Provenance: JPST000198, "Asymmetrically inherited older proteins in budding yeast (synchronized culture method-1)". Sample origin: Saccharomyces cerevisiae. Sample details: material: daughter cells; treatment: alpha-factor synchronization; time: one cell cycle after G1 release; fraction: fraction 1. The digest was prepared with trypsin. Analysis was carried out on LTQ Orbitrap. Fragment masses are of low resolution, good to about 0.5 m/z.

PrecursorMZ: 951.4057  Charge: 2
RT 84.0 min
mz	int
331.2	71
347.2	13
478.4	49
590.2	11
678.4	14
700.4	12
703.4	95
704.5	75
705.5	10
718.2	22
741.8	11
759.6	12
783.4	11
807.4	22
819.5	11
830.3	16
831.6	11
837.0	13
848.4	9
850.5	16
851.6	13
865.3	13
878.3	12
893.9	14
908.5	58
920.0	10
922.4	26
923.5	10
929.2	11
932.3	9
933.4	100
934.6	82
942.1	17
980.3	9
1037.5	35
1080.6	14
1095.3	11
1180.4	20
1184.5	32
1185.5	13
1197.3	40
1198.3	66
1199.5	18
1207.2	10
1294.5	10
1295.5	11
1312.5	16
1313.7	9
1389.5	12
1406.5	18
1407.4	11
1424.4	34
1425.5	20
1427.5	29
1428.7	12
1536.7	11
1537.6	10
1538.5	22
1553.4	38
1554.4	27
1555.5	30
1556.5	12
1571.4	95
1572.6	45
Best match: WC(cam)QDQFDDESLFPSK - 0.99
Calculated mass: 1900.7938 Da | Mass error: +1.6 ppm | Intensity explained: 31% | Cleavages seen: 9 of 14 | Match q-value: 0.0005 | From protein: DBF2 kinase activator protein MOB1 (MOB1, P40484) | Location: 220-234 | Organism: Saccharomyces cerevisiae | Neutral mass: 1900.797 Da
Annotated peaks: {"331.2": "y3", "478.4": "y4", "1037.5": "y9", "1424.4": "b11", "1184.5": "y10", "1427.5": "y12", "922.4": "y8", "718.2": "b5", "807.4": "y7", "1425.5": "b11 isotope", "1406.5": "b11-H2O", "1312.5": "y11", "678.4": "y6", "1185.5": "y10 isotope", "865.3": "b6", "1428.7": "y12 isotope", "590.2": "b4", "1095.3": "b8", "1407.4": "b11-H2O isotope", "1294.5": "y11-H2O", "923.5": "y8 isotope", "980.3": "b7", "848.4": "b6-NH3", "1313.7": "y11 isotope"}